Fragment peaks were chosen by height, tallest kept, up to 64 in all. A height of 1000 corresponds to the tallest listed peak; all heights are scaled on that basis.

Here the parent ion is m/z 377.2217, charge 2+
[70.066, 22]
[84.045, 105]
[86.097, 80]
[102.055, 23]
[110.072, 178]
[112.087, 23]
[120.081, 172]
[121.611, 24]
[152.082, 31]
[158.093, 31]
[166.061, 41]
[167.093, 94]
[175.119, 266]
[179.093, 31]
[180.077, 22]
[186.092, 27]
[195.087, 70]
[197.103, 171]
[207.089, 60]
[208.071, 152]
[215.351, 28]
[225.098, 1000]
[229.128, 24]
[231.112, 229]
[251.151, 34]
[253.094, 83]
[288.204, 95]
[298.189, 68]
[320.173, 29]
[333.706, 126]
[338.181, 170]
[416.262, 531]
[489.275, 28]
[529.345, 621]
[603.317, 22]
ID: SHVAALR 0.90
Calculated mass: 752.4293 Da
Explained intensity: 56%
Cleavages seen: 4 of 6
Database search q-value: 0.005
Neutral mass: 752.429 Da
Residues the ladder does not order: V3-A5
Assignments: 175.119 = y1, 288.204 = y2, 529.345 = y5, 333.706 = y6 2+, 225.098 = b2, 158.093 = y1-NH3, 207.089 = b2-H2O, 197.103 = a2, 86.097 = L/I immonium, 110.072 = H immonium, 112.087 = R-NH3 immonium

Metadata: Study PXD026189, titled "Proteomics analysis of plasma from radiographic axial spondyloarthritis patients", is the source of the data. The sample material stems from Homo sapiens. Sample conditions: material: depleted plasma; treatment: adalimumab; clinical group: axial spondyloarthritis, non-responder. Proteolytic enzyme: trypsin. Run on Q Exactive HF.